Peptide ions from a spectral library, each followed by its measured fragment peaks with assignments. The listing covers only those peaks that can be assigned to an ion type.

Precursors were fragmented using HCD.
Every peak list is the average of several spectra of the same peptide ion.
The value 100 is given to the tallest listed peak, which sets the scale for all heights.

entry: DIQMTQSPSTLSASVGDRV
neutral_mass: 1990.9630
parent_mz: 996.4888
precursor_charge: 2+
mz_array: [201.12, 216.10, 229.12, 230.11, 232.11, 242.15, 260.11, 274.19, 339.17, 343.14, 357.18, 361.15, 389.21, 446.23, 448.18, 488.22, 545.30, 561.27, 571.25, 589.26, 590.26, 632.33, 699.31, 703.37, 717.32, 786.34, 787.33, 790.40, 804.35, 873.42, 903.49, 1004.53, 1074.53, 1091.56, 1188.62, 1257.65, 1258.62, 1275.65, 1385.70, 1386.69, 1403.71, 1504.75, 1635.78, 1636.81]
intensity_array: [23, 2, 21, 2, 1, 2, 5, 15, 2, 9, 60, 6, 2, 28, 5, 18, 8, 2, 12, 13, 2, 16, 5, 12, 2, 8, 3, 29, 13, 6, 7, 7, 2, 6, 100, 5, 2, 69, 6, 10, 27, 33, 15, 10]
annotation: ["a2", "QS internal", "b2", "TQ internal", "QM-CO internal", "IQ internal", "QM internal", "y2", "b3-H2O", "QMT-H2O internal", "b3", "QMT internal", "y3", "y4", "MTQS internal", "b4", "y5", "a5", "b5-H2O", "b5", "b5 iso1", "y6", "b6-H2O", "y7", "b6", "b7-H2O", "b7-H2O iso1", "y8", "b7", "y17-H2O 2+", "y9", "y10", "y11-NH3", "y11", "y12", "y13-H2O", "y13-NH3", "y13", "y14-H2O", "y14-H2O iso1", "y14", "y15", "y16", "y16 iso1"]
Confidence in the match: 0.99